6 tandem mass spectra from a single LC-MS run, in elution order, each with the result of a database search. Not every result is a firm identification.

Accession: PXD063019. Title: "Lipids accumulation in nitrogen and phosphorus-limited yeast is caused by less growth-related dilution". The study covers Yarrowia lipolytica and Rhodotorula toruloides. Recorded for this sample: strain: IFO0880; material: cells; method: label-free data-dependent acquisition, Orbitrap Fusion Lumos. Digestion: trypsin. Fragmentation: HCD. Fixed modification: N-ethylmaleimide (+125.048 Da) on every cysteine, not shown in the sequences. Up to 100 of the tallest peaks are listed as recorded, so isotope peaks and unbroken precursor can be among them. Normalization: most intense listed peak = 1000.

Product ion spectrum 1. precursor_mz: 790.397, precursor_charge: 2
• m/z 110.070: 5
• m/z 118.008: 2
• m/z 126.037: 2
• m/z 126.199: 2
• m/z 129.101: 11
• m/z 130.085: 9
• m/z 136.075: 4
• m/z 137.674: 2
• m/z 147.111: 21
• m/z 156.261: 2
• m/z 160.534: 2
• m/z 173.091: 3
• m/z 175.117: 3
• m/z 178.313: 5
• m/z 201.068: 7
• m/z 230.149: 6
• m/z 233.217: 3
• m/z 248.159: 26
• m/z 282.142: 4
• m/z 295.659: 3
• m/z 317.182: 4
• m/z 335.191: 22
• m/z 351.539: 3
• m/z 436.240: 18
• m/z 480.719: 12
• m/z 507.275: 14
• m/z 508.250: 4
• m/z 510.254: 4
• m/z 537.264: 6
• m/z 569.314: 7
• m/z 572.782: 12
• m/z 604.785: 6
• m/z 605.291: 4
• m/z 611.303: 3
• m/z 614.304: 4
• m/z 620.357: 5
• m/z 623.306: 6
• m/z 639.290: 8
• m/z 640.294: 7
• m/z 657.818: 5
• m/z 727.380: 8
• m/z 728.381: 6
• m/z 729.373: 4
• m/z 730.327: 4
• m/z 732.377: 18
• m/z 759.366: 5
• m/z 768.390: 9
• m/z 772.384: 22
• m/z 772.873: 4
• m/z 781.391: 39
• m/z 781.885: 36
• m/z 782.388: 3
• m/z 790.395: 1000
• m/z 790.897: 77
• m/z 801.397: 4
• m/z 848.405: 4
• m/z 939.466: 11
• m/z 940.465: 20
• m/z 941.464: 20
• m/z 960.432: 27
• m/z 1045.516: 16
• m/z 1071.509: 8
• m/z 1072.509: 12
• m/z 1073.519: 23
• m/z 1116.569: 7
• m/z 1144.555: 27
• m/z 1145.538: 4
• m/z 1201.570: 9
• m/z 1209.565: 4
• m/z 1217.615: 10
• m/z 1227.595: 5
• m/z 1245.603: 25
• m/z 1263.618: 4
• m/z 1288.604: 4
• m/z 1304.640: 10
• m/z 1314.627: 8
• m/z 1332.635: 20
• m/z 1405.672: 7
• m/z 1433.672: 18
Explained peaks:
ion	m/z
y1 +K	147.111
y2 +T	248.159
y3 +S	335.191
y4 +T	436.240
y5 +A	507.275
y6 +I	620.357
y7 +C	848.405
b5	569.314
b6 +Y	732.377
b7 +C	960.432
b7++	480.719
b8 +I	1073.519
b8++	537.264
b9 +A	1144.555
b9++	572.782
b10 +T	1245.603
b10++	623.306
b11 +S	1332.635
b12 +T	1433.672
y1-H2O	129.101
y1-NH3	130.085
y2-H2O	230.149
y3-H2O	317.182
y12-H2O	1405.672
b10-H2O	1227.595
b10-H2O++	614.304
b11-H2O	1314.627
b11-H2O++	657.818
a8	1045.516
a11	1304.640
parent-H2O++	781.391
parent++	790.395
int(AT)	173.091
Imm-Y	136.075
parent++ isotope	790.897
Proposed sequence: RVNQAYCIATSTK
Estimated probability: 99%
PTMs: only the fixed ones

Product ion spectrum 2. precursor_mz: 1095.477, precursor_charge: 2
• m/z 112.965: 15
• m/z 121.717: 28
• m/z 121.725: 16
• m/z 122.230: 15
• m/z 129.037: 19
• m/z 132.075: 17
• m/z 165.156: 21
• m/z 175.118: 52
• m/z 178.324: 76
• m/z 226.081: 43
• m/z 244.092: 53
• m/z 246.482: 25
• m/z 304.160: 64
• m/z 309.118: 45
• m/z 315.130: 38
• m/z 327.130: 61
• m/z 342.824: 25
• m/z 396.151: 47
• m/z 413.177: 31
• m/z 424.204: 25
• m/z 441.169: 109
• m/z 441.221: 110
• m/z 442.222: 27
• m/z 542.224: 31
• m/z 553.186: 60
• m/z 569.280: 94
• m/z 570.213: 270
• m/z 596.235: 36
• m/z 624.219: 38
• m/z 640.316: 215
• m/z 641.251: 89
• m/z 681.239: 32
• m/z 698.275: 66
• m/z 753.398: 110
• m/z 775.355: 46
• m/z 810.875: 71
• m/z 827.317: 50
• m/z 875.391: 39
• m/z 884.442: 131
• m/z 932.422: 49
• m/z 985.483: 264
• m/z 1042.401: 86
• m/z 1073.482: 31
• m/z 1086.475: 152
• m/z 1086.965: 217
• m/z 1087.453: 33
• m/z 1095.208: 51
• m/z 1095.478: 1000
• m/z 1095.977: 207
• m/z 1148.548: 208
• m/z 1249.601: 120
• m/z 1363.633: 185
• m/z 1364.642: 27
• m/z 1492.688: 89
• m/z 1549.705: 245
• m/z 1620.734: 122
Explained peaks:
ion	m/z
y1 +R	175.118
y2 +E	304.160
y3 +H	441.221
y4 +Q	569.280
y5 +A	640.316
y6 +L	753.398
y7 +M	884.442
y8 +T	985.483
y9 +Y	1148.548
y10 +T	1249.601
y11 +N	1363.633
y12 +E	1492.688
y13 +G	1549.705
y13++	775.355
y14 +A	1620.734
y14++	810.875
y15++ +E	875.391
y16++ +N	932.422
b3 +(pyro)-QSQ	327.130
b4 +N	441.169
b5 +E	570.213
b6 +A	641.251
b7 +G	698.275
b8 +E	827.317
b10 +NT	1042.401
b3-H2O	309.118
b5-NH3	553.186
b6-NH3	624.219
b7-NH3	681.239
a4	413.177
parent-H2O++	1086.475
parent++	1095.478
int(NE-H2O)	226.081
int(NE)	244.092
int(NEA)	315.130
y3 isotope	442.222
parent++ isotope	1095.977
y11 isotope	1364.642
Proposed sequence: (pyro)-QSQNEAGENTYTMLAQHER
Estimated probability: 99%
PTMs: cyclisation to pyroglutamate on the N-terminus

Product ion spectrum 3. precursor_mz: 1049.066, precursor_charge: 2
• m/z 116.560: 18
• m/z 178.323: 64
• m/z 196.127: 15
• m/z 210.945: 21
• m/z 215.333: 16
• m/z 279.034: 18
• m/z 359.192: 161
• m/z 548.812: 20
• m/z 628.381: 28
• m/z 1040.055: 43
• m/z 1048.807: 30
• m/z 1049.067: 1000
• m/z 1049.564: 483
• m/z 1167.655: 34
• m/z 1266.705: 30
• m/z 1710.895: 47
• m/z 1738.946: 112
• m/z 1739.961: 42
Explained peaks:
ion	m/z
y3 +PDK	359.192
b6	628.381
b12++	548.812
b13 +A	1167.655
b14 +V	1266.705
b20	1738.946
parent-H2O++	1040.055
parent++	1049.067
parent++ isotope	1049.564
b20 isotope	1739.961
Proposed sequence: RASTVLPASAAAAVGATSGVPDK
Estimated probability: 60%

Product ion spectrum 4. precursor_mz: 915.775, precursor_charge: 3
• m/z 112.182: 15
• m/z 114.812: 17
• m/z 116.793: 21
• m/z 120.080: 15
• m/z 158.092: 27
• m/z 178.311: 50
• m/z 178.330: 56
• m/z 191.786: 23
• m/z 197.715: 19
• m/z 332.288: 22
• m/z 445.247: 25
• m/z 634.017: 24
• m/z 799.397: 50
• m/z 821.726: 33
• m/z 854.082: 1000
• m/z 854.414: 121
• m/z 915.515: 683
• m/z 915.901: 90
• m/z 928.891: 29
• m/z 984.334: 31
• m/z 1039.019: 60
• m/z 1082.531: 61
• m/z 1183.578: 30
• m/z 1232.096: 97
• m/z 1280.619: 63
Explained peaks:
ion	m/z
y20++	1039.019
y21++ +S	1082.531
y23++ +SD	1183.578
y24++ +P	1232.096
y24+++	821.726
y25++ +P	1280.619
y25+++	854.082
a2	158.092
y25+++ isotope	854.414
Proposed sequence: NAPPSDSPLYRPPSSMGGSSILDSQGK
Estimated probability: 60%

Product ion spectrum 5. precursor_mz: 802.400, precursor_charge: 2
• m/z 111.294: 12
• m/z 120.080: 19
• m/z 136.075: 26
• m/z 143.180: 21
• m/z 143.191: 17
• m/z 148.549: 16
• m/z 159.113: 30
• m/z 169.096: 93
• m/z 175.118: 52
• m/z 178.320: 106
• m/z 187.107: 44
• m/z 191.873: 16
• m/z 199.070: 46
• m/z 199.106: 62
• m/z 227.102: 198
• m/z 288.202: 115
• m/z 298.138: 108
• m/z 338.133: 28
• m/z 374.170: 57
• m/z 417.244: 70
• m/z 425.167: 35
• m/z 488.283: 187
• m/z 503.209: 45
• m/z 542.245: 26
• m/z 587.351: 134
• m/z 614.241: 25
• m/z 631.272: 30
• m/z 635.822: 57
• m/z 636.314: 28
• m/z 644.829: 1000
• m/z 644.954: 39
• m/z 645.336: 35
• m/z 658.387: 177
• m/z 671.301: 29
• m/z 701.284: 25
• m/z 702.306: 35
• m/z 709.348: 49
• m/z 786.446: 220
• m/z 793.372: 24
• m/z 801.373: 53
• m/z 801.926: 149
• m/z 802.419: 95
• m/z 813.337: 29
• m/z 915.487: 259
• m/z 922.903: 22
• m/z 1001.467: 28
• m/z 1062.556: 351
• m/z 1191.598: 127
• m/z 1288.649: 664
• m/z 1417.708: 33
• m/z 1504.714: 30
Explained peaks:
ion	m/z
y1 +R	175.118
y2 +I	288.202
y3 +E	417.244
y4 +A	488.283
y5 +V	587.351
y6 +A	658.387
y7 +Q	786.446
y8 +E	915.487
y9 +F	1062.556
y10 +E	1191.598
y11 +P	1288.649
y11++	644.829
y12++ +E	709.348
y13 +S	1504.714
b2 +VS	187.107
b5 +EPE	542.245
y11-H2O++	635.822
y11-NH3++	636.314
b2-H2O	169.096
b3-H2O	298.138
b6-H2O	671.301
a2	159.113
int(EP-CO)	199.106
int(EP)	227.102
int(PEF)	374.170
int(EPEF)	503.209
int(PEFEQ)	631.272
int(PEFEQA)	702.306
Imm-F	120.080
y11++ isotope	645.336
Proposed sequence: VSEPEFEQAVAEIR
Estimated probability: 99%
PTMs: none

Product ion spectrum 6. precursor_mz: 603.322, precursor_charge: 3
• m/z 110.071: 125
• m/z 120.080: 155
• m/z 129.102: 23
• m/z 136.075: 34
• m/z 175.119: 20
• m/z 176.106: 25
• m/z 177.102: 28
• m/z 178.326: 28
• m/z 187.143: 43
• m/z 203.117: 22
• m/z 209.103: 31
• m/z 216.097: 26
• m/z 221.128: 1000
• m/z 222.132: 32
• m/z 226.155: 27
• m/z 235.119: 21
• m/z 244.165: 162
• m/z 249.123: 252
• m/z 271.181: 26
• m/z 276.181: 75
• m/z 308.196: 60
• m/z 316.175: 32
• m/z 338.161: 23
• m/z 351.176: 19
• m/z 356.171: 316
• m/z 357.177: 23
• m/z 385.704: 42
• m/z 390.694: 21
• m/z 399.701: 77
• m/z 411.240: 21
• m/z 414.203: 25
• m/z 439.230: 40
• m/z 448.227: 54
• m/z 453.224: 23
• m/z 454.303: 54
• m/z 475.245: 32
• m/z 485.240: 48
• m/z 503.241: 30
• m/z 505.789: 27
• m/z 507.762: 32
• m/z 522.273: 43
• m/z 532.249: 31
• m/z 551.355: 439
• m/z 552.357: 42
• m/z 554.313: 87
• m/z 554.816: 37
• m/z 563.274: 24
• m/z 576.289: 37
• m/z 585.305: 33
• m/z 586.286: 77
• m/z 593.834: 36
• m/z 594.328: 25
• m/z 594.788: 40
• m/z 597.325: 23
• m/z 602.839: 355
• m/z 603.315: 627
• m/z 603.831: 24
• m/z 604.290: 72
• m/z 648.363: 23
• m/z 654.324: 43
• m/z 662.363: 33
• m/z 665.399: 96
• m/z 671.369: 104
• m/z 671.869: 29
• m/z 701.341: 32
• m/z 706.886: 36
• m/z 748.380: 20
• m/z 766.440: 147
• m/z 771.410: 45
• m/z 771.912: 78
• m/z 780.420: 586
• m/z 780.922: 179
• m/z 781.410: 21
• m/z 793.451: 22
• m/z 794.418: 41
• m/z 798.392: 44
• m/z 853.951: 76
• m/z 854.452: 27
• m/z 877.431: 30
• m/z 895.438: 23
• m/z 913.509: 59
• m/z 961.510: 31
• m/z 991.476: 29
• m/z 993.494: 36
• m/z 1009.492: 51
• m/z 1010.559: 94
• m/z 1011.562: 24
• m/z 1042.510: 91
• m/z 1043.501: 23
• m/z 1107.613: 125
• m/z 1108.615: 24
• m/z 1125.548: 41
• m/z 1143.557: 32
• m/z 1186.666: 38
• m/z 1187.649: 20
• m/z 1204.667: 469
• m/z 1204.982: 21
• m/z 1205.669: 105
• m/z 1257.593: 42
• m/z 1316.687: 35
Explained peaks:
ion	m/z
y2 +PK	244.165
y4 +PL	454.303
y5 +P	551.355
y5++	276.181
y6 +N	665.399
y7 +T	766.440
y8 +F	913.509
y9 +P	1010.559
y9++	505.789
y10 +P	1107.613
y10++	554.313
y11 +P	1204.667
y12++ +H	671.369
y13++ +A	706.886
y14++ +F	780.420
y15++ +F	853.951
b2 +TF	249.123
b6	701.341
b6++	351.176
b7 +P	798.392
b7++	399.701
b8 +P	895.438
b8++	448.227
b9 +F	1042.510
b10 +T	1143.557
b11 +N	1257.593
y1-H2O	129.102
y2-H2O	226.155
y6-NH3	648.363
y11-H2O	1186.666
y11-NH3	1187.649
y11-H2O++	593.834
y11-NH3++	594.328
y12-H2O++	662.363
y14-H2O++	771.410
y14-NH3++	771.912
b5-H2O	586.286
b7-H2O++	390.694
b8-H2O	877.431
b10-H2O	1125.548
b10-H2O++	563.274
a2	221.128
parent-H2O+++	597.325
int(AH)	209.103
int(TN)	216.097
int(HP)	235.119
int(PPL)	308.196
int(FAH)	356.171
int(PPPF)	439.230
int(FAHP)	453.224
int(FFAH)	503.241
int(PPPFTN)	654.324
Imm-H	110.071
Imm-F	120.080
a2 isotope	222.132
int(FAH) isotope	357.177
y5 isotope	552.357
y10++ isotope	554.816
y12++ isotope	671.869
y14++ isotope	780.922
y15++ isotope	854.452
y9 isotope	1011.562
y10 isotope	1108.615
y11 isotope	1205.669
Proposed sequence: TFFAHPPPFTNPPLPK
Estimated probability: 99%
PTMs: none